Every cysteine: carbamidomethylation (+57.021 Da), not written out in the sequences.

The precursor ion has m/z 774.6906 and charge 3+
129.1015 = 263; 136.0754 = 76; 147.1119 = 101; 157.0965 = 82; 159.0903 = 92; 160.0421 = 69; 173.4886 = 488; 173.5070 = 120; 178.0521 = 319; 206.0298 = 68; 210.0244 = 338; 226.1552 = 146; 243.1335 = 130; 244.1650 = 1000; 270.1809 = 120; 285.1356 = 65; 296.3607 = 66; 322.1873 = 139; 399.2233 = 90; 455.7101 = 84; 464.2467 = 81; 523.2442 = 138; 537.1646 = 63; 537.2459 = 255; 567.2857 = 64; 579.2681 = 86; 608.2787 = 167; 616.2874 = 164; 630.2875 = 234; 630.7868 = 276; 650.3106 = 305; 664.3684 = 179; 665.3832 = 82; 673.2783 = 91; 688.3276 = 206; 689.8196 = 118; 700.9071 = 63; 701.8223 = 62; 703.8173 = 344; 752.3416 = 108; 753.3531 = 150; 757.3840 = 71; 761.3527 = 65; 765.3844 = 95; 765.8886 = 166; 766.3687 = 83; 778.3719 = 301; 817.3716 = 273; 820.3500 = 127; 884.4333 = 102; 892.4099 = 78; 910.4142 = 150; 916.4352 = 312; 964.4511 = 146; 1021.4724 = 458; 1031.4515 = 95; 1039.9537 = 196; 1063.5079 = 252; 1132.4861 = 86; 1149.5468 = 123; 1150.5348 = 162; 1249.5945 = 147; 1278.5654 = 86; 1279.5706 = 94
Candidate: ASDSKHFHYWFVESQNDPK (confidence 0.90)
Modifications: none; Chemical formula: C106H144N28O32; Source protein: Lysosomal protective protein (Ctsa, P16675); Protein positions: 51-69; Species: Mus musculus; Precursor neutral mass: 2321.050 Da
Fragment assignments:
m/z 129.10: y1-H2O
m/z 136.08: imm. Y
m/z 147.11: y1
m/z 159.09: imm. W
m/z 226.16: y2-H2O
m/z 244.17: y2
m/z 285.14: int(HF)
m/z 455.71: b8++
m/z 523.24: y9-H2O++
m/z 537.25: b9++
m/z 608.28: b6-H2O
m/z 616.29: y10-H2O++
m/z 630.29: b10++
m/z 630.79: b10++ 13C
m/z 688.33: y6
m/z 703.82: b11++
m/z 753.35: b12++
m/z 817.37: y7
m/z 892.41: b8-H2O
m/z 910.41: b8
m/z 916.44: y8
m/z 1031.45: b17-NH3++
m/z 1039.95: b17++
m/z 1063.51: y9
m/z 1249.59: y10
Likely also present: GVLEQGWQADSTTR/2 at m/z 774.38, with b2 157.10, b3 270.18, b4 399.22, y4 464.25, y6 650.31, y7 778.37, y8 964.45, y9 1021.47, y11 1278.57

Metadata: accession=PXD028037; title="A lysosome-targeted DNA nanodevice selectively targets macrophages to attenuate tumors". Species: Mus musculus. Proteolytic enzyme: trypsin. Run on Orbitrap Fusion Lumos, fragmented with HCD.